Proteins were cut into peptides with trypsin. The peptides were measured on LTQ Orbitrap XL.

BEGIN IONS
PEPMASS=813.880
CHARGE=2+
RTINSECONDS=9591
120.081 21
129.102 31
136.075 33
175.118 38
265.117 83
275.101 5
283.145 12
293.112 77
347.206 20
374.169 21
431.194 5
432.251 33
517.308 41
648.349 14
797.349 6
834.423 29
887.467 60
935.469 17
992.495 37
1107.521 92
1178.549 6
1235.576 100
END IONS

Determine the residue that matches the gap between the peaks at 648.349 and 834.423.
A gap of 186.074 fits tryptophan (W), residue mass 186.079.

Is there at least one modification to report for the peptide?
Modified: yes (deamidation on N6).

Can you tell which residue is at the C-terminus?
R, arginine.

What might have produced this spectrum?
EYVGAN[+0.9840]GTWMGITAR (confidence 99%)

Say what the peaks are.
{"136.075": "imm. Y", "175.118": "y1", "265.117": "a2", "275.101": "b2-H2O", "293.112": "b2", "347.206": "y3", "374.169": "b3-H2O", "431.194": "b4-H2O", "517.308": "y5", "648.349": "y6", "834.423": "y7", "935.469": "y8", "992.495": "y9", "1107.521": "y10", "1178.549": "y11", "1235.576": "y12"}

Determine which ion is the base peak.
The ion y12 gives the peak at m/z 1235.576; it corresponds to the last 12 residues (GANGTWMGITAR), charge 1+.